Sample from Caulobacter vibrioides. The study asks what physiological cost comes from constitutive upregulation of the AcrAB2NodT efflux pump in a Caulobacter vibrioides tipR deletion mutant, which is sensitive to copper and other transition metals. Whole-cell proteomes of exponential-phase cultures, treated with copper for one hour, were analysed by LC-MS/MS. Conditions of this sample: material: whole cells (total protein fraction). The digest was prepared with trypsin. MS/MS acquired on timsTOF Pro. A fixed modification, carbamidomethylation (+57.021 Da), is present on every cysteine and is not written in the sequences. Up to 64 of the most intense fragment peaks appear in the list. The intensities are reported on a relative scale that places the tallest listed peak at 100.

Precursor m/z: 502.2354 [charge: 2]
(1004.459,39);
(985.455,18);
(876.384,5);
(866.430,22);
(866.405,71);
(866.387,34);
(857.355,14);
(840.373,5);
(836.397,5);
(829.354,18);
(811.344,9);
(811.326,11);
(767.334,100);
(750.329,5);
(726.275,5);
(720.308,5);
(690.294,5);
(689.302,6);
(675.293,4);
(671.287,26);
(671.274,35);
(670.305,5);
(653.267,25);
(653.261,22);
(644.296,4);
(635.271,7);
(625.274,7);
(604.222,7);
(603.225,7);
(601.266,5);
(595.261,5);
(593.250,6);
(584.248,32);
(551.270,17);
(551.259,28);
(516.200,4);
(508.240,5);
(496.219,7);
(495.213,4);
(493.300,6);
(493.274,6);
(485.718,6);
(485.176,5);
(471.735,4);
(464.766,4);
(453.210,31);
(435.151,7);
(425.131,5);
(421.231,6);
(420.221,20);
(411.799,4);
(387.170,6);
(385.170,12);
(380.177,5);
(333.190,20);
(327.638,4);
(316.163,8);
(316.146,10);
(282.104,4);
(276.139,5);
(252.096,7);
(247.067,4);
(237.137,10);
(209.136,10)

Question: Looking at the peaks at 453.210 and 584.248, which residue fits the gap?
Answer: Gap of 131.038 observed, consistent with residue mass 131.040 for methionine (M).

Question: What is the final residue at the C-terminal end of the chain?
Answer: Lysine (K).

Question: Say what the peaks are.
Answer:
y2 +WK: 333.190
y3 +S: 420.221
y4 +M: 551.270
y4^2: 276.139
y6 +TD: 767.334
y7 +V: 866.405
b2 +HV: 237.137
b4 +TD: 453.210
b5 +M: 584.248
b6 +S: 671.287
b7 +W: 857.355
y2-17: 316.163
b6-18: 653.267
a2: 209.136
TDMS internal: 435.151

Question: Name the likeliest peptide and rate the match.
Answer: HVTDMSWK
Conf.: secure, 99%

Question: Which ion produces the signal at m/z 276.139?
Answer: m/z: 276.139 | Ion: y4^2 | Description: the last 4 residues (MSWK), charge 2+

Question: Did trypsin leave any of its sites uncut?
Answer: None present.

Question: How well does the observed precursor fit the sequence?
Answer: m/z (calc) = 502.2369; error = -3.0 ppm.

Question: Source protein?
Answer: 30S ribosomal protein S1 (CA606_16310, A0A290MP59), residues 229 to 236 (shared; other genes: 1).